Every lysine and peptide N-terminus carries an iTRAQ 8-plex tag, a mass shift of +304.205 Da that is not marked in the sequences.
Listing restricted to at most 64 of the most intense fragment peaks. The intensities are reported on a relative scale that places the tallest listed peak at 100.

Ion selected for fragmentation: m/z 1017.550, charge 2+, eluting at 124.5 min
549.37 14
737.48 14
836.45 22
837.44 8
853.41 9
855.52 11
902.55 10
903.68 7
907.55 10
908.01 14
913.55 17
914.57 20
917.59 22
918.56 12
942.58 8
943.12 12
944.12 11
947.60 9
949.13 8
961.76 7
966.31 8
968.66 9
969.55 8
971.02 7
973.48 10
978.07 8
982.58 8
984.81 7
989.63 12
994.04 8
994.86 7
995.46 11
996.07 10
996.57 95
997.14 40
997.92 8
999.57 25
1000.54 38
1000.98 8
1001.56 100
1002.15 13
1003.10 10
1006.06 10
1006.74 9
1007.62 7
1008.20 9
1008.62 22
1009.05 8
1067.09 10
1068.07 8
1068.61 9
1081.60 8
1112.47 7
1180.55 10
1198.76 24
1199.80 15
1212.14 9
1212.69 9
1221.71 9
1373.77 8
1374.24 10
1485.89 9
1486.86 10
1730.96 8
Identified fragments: y5 at 855.52 | y8 at 1198.76 | y11 at 1485.89 | b2 at 549.37 | b4 at 737.48 | b5 at 836.45 | parent-H2O++ at 1008.62 | b5 iso1 at 837.44 | y8 iso1 at 1199.80 | y11 iso1 at 1486.86
Call: EDGMVPFVFVGTK [strong]
Formula: C80[13C]14H148N20[15N]2O25S; Share of listed intensity explained: 16%; Bond coverage: 4 of 12; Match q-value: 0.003; Measured neutral mass: 2033.085 Da; Residues whose order the peaks leave open: E1-D2, G3-M4, P6-V8, F9-K13

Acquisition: The sample analysed here came from Rattus norvegicus. Recorded for this sample: strain: Sprague Dawley; material: primary neonatal cardiomyocytes; treatment: anti-Flag immunoprecipitation; medium: DMEM/F12 with 10% fetal bovine serum; mixed conditions: 3 Flag-MEF2A transfected and 3 non-transfected control IPs. Cleaved with trypsin. Fragmentation was carried out by CID, with Orbitrap Fusion as the instrument. Expect fragment mass errors of up to 0.5 m/z.